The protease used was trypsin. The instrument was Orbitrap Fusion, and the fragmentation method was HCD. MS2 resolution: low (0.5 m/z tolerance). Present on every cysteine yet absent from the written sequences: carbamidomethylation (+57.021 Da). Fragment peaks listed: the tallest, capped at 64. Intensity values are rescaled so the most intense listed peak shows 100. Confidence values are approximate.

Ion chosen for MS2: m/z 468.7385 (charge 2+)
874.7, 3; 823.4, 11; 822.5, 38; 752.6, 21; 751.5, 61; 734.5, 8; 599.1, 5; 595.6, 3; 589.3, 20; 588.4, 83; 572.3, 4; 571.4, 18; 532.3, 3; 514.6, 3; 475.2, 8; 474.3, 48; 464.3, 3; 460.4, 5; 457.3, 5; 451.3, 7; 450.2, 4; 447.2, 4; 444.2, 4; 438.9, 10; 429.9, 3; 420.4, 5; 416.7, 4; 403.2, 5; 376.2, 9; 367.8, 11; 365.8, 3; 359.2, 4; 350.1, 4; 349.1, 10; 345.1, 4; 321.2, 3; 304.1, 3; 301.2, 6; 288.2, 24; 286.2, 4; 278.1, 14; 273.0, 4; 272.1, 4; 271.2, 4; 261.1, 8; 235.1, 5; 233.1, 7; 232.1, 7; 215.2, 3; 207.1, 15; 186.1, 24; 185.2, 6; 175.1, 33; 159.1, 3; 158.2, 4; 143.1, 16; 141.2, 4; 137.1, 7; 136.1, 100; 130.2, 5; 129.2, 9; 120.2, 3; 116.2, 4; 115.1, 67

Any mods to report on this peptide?
Yes, report carbamylation on the N-terminus.

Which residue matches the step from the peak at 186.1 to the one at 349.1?
Subtraction gives 163.0, which matches the residue mass of tyrosine (Y) (163.1).

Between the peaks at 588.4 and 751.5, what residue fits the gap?
The peaks are 163.1 apart, matching tyrosine (Y) with residue mass 163.1.

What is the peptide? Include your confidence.
(+43.01)-AAYNWIR
Reliability: strong
Alternatives: none

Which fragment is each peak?
115.1 b1; 136.1 immonium Y; 175.1 y1; 186.1 b2; 271.2 y2-NH3; 288.2 y2; 321.2 a3; 349.1 b3; 376.2 y5++; 457.3 y3-NH3; 474.3 y3; 475.2 y3 M+1; 571.4 y4-NH3; 572.3 y4-NH3 M+1; 588.4 y4; 589.3 y4 M+1; 734.5 y5-NH3 or a6; 751.5 y5; 752.6 y5 M+1; 822.5 y6; 823.4 y6 M+1

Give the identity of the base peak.
m/z: 136.1 | Ion: immonium Y | Description: the immonium ion of tyrosine

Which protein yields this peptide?
Polyribonucleotide nucleotidyltransferase (pnp, A9W8P8), residues 608 to 614.

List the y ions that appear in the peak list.
y1, y2, y3, y4, y5 and y6.